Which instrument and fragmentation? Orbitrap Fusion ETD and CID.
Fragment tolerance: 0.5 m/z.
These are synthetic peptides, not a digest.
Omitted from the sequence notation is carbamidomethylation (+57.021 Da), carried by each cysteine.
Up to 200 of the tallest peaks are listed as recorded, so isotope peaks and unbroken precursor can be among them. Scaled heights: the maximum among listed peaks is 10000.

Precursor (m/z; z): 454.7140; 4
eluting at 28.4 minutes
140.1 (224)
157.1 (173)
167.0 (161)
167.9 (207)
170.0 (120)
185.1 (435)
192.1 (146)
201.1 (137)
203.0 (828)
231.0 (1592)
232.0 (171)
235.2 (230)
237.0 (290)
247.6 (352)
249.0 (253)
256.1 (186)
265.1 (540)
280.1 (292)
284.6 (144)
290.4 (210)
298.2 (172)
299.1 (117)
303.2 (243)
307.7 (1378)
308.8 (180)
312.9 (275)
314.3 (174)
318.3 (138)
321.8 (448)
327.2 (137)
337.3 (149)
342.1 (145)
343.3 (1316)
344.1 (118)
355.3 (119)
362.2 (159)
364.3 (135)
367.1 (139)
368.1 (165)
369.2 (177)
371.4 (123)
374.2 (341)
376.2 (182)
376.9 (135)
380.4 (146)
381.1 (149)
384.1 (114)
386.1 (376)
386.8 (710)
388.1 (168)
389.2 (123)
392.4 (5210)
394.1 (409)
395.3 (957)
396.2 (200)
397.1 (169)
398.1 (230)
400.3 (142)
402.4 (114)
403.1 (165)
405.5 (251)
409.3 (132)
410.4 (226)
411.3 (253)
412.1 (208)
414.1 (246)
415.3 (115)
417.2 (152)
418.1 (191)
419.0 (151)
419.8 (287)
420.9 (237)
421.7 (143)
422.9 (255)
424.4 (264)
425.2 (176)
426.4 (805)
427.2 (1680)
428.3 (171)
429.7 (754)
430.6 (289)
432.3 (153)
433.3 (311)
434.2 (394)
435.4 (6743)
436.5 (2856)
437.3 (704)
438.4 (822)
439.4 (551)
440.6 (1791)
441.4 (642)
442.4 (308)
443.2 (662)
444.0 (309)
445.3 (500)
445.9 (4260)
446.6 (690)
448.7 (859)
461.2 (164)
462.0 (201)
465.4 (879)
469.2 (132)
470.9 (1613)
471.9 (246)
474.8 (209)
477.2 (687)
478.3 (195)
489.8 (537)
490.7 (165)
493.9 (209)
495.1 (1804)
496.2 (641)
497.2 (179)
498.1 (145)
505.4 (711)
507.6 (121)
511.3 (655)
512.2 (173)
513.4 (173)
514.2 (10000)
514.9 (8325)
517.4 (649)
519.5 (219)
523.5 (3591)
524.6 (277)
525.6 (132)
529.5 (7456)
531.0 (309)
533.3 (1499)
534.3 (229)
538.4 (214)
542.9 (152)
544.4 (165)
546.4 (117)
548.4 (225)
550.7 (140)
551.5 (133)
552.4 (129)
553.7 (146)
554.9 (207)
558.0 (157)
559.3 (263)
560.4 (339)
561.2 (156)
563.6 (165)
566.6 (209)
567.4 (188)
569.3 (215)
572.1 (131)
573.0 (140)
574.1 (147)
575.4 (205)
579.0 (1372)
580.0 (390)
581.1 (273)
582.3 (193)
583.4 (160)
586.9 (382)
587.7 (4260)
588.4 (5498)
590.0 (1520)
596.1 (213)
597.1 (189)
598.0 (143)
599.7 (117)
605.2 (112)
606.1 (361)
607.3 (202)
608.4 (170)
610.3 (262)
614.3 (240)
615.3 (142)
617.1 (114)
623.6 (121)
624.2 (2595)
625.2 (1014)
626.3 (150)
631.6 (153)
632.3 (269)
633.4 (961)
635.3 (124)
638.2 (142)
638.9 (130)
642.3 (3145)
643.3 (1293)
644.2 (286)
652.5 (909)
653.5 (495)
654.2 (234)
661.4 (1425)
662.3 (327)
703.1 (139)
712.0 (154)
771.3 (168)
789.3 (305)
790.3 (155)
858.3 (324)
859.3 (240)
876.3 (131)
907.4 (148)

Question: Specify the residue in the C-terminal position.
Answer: The residue is lysine (K).

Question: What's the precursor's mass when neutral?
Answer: A neutral mass of 1814.827 Da follows from (m/z − 1.00728) × 4.

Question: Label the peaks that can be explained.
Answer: y7^2 (435.4); y8^2 (470.9); y9^2 (514.2); y9^3 (343.3); y10^2 (587.7); y10^3 (392.4); y11^2 (661.4); y13^3 (529.5); b2 (231.0); b3 (394.1); b4 (495.1); b5 (642.3); b6 (789.3); b6^2 (395.3); y7-18^2 (426.4); y11-18^2 (652.5); b5-18 (624.2); b8-18^2 (465.4); a2 (203.0); b4 M+1 (496.2); b5-18 M+1 (625.2); b5 M+1 (643.3); b6 M+1 (790.3)

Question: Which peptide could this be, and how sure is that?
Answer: TEYTFFSAPHHTYSK (confident)

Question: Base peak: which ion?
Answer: The identity of the m/z 514.2 peak is y9^2: the last 9 residues (SAPHHTYSK), charge 2+.

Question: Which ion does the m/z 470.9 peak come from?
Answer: Ion y8^2 is the peak at m/z 470.9: the last 8 residues (APHHTYSK), charge 2+.

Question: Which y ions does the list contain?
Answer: y7, y8, y9, y10, y11 and y13.